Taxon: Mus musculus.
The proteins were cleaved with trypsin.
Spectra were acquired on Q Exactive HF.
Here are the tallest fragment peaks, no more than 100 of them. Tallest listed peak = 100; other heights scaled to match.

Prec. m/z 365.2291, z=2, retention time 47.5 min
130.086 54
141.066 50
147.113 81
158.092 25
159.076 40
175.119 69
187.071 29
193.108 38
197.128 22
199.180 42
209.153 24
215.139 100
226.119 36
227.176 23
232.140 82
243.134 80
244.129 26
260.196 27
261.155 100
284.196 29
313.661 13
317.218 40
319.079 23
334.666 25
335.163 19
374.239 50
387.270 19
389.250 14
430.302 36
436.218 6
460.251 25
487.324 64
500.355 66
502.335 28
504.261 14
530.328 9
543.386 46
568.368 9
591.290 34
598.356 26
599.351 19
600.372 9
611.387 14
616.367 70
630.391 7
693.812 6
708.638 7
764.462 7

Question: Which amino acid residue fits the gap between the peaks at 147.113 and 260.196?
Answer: The spacing of 113.083 matches leucine or isoleucine (L/I), whose residue mass is 113.084.

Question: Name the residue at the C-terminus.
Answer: Lysine (K).

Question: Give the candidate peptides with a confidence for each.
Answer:
1. LEGLGIK [0.95]

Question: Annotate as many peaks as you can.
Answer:
y1-NH3	130.09
y1	147.11
a2	215.14
b2	243.13
y2	260.20
int(LGI)	284.20
y3	317.22
y4	430.30
y5	487.32
y6-H2O	598.36
y6	616.37

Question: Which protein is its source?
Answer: Cilium assembly protein DZIP1L (Dzip1l, Q499E4), residues 469 to 475.

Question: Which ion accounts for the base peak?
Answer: What appears at m/z 215.139 is a2, namely the first 2 residues (LE), charge 1+, minus CO.